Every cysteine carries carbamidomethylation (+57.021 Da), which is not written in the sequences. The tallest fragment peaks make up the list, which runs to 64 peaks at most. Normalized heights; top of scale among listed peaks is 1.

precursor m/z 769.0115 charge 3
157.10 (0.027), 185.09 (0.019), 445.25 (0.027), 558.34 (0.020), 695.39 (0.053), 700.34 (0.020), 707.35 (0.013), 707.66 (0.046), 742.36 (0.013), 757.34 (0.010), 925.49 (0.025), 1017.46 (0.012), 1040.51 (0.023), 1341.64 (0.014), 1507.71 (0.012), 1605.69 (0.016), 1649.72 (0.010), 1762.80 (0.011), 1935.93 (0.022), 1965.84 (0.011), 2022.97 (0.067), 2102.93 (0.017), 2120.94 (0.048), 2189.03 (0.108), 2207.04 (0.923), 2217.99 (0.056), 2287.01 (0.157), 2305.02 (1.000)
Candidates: {"SPSGSQRPS[Phospho]VSDDTEHLVNGR": "90%", "SPSGSQRPSVS[Phospho]DDTEHLVNGR": "5%"}
Positional isomers that this scan does not fully resolve.
Mods: phosphorylation on S9
Chemical formula: C89H146N31O39P
Theoretical neutral mass: 2304.0132 Da
Precursor error: -0.2 ppm
Intensity explained: 54%
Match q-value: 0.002
Measured neutral mass: 2304.013 Da
Residues whose order the peaks leave open: G4-R7, P8-S9, V10-D12, T14-E15, V18-R21
Peak annotations for the leading candidate: 157.10 a2; 185.09 b2; 445.25 y4; 558.34 y5; 695.39 y6; 700.34 b7; 925.49 y8; 1017.46 y18++; 1040.51 y9; 1341.64 y12; 1507.71 y14-H3PO4; 1605.69 y14; 1649.72 b16-H3PO4; 1762.80 b17-H3PO4; 1935.93 y18-H3PO4; 2022.97 y19-H3PO4; 2102.93 y19-H2O; 2120.94 y19; 2217.99 y20; 2305.02 precursor

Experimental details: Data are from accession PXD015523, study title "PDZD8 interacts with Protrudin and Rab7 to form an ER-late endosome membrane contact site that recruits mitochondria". Organism of origin: Homo sapiens. The sample was digested using trypsin. MS used: Q Exactive Plus. These are deconvoluted peaks, so an ion of higher charge, the precursor included, can appear at its 1+ m/z.